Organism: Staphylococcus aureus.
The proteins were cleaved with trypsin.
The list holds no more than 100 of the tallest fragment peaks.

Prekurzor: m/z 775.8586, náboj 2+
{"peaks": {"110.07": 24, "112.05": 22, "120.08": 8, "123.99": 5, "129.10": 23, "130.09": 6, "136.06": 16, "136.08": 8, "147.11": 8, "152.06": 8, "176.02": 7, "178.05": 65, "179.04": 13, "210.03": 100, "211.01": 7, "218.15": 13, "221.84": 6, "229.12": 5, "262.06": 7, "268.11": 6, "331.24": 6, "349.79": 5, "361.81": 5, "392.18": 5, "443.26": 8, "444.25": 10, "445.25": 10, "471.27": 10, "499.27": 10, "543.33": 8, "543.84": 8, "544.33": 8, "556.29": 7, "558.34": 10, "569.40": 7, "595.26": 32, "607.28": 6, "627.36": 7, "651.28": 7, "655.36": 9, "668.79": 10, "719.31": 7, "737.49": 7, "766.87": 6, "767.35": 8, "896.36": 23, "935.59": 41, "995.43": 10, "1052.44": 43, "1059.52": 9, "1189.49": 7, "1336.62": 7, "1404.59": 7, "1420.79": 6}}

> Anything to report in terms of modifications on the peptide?
Yes. Mods: carbamidomethylation on C7 and carbamidomethylation on C10.

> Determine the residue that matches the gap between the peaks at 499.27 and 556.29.
The two peaks differ by 57.02; this matches glycine (G), residue mass 57.02.

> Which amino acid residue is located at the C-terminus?
Lysine, K.

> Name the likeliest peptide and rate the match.
LTFHGVC(cam)ETC(cam)QAK
Est. probability: 99%

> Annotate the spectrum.
110.07 = immonium H | 120.08 = immonium F | 129.10 = y1-H2O | 130.09 = y1-NH3 | 147.11 = y1 | 218.15 = y2 | 471.27 = a4 | 499.27 = b4 | 556.29 = b5 | 595.26 = y10^2+ | 607.28 = y5 | 627.36 = a6 | 655.36 = b6 | 668.79 = y11^2+ | 719.31 = y12^2+ | 767.35 = precursor-NH3^2+ | 896.36 = y7 | 995.43 = y8 | 1052.44 = y9 | 1189.49 = y10 | 1404.59 = b12